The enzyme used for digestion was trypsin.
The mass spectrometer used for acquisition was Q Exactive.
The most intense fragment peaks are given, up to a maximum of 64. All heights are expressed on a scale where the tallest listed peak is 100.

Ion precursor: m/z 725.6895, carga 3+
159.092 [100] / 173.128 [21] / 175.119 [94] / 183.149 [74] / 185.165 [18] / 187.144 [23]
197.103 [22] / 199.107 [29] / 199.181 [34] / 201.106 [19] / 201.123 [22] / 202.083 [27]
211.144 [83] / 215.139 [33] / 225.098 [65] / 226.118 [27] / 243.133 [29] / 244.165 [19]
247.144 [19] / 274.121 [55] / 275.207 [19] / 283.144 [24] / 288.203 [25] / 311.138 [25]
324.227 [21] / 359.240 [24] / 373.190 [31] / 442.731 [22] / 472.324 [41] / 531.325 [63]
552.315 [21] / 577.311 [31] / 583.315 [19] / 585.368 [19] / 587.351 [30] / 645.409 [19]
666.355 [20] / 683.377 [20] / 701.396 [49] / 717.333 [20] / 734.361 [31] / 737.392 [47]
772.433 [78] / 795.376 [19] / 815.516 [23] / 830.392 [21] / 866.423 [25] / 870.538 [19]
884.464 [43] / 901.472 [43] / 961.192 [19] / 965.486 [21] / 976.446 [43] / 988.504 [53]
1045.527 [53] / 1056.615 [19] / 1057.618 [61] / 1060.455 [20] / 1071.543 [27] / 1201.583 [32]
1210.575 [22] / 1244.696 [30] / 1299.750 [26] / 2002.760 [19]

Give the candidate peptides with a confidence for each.
LC[+57.0215]VFYFVNSGSEANDLALR
Probability correct: 99%

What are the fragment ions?
y1 = 175.12, y7 = 772.43, b2 = 274.12, y10 = 1045.53, y9 = 988.50, y6 = 701.40, y8 = 901.47, y4 = 472.32, b3 = 373.19, y5 = 587.35, y2 = 288.20, y3 = 359.24, y8-NH3(2+) = 442.73, b6 = 830.39, y6-H2O = 683.38

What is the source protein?
5-phosphohydroxy-L-lysine phospho-lyase (phykpl, A0A8C4FHC4), residues 104 to 122.

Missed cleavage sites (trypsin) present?
No missed cleavages.

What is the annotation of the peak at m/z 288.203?
At m/z 288.203: y2, corresponding to the last 2 residues (LR), charge 1+.